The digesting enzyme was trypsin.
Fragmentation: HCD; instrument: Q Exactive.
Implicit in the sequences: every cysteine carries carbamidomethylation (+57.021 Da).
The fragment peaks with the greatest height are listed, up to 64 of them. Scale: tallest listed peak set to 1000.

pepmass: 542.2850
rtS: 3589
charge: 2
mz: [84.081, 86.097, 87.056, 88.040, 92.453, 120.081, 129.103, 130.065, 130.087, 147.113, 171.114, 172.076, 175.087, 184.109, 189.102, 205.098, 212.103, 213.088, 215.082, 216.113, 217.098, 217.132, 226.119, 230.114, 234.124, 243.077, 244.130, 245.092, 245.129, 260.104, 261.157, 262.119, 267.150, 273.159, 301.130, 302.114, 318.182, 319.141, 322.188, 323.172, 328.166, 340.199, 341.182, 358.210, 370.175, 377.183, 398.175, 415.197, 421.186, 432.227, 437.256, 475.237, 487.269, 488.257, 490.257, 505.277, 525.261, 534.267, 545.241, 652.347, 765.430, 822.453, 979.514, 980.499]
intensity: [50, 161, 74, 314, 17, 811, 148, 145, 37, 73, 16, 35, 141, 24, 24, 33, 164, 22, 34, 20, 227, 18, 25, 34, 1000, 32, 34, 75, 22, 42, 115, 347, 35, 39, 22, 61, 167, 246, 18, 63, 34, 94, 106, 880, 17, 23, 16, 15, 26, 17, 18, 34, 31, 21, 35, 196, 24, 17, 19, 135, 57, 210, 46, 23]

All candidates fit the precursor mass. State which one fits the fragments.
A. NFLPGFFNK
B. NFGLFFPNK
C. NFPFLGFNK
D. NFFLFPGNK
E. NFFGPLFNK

Option B, NFGLFFPNK. Compare the matched b and y ions: 4 for A, 10 for B, 4 for C, 5 for D and 4 for E.

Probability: 0.99
Annotation: 234.12: a2+, 358.21: y3+, 120.08: imm F, 262.12: b2+, 319.14: b3+, 822.45: y7+, 505.28: y4+, 318.18: internal FGL, 212.10: internal PN, 86.10: imm L/I, 129.10: y1-H2O+, 652.35: y5+, 261.16: y2+, 341.18: y3-NH3+, 340.20: y3-H2O+, 245.09: b2-NH3+, 87.06: a1+, 147.11: y1+, 302.11: b3-NH3+, 765.43: y6+, 84.08: imm K-NH3, 130.09: y1-NH3+, 244.13: y2-NH3+, 205.10: internal FG, 487.27: y4-H2O+, 184.11: internal PN-CO, 245.13: internal FP, 301.13: b3-H2O+, 488.26: y4-NH3+, 217.13: internal FP-CO, 432.23: b4+, 171.11: internal GL, 415.20: b4-NH3+